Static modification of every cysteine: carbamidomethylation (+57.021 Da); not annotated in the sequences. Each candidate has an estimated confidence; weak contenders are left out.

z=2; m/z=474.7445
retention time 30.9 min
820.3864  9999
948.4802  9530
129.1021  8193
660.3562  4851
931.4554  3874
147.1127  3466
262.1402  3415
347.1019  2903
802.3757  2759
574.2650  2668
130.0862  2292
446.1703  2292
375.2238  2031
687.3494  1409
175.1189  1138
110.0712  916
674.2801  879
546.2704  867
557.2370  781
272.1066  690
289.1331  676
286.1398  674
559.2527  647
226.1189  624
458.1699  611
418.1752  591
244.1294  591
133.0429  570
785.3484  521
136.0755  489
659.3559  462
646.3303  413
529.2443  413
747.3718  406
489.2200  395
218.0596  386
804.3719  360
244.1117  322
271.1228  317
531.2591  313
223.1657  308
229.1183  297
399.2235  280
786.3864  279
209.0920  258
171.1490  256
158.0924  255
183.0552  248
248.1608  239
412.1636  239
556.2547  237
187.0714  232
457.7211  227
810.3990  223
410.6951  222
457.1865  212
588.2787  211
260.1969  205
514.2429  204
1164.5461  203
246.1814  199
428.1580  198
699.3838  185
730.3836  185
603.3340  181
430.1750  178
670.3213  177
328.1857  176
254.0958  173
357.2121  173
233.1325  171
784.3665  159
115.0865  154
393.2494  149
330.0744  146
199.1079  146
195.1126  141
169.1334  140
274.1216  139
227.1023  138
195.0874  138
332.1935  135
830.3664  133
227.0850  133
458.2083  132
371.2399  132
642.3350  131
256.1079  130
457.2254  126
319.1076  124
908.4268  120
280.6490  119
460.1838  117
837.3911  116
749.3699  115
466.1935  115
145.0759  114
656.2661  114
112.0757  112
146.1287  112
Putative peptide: KCGEVLDK
Match confidence: secure, 99%
Mods: only the fixed ones
Molecular formula: C39H69N11O14S
Mass error: -0.2 ppm
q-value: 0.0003
Precursor neutral mass: 947.474 Da
What each peak is:
129.1021 y1-18
130.0862 y1-17
133.0429 immonium C(cam)
147.1127 y1
187.0714 int GE
218.0596 int CG
229.1183 int EV
244.1294 y2-18
262.1402 y2
271.1228 b2-18
272.1066 b2-17
286.1398 int GEV
289.1331 b2
328.1857 int VLD
347.1019 int CGE
357.2121 y3-18
375.2238 y3
399.2235 int GEVL
410.6951 y7(2+)
446.1703 int CGEV
457.1865 b4-18
457.2254 int EVLD
458.1699 b4-17
546.2704 a5
556.2547 b5-18
557.2370 b5-17
574.2650 b5
603.3340 y5
659.3559 a6
660.3562 y6
670.3213 b6-17
687.3494 b6
784.3665 b7-18
785.3484 b7-17
802.3757 b7
820.3864 y7
948.4802 precursor

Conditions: Enzyme: trypsin. Mass spectrometer: Orbitrap Exploris 480.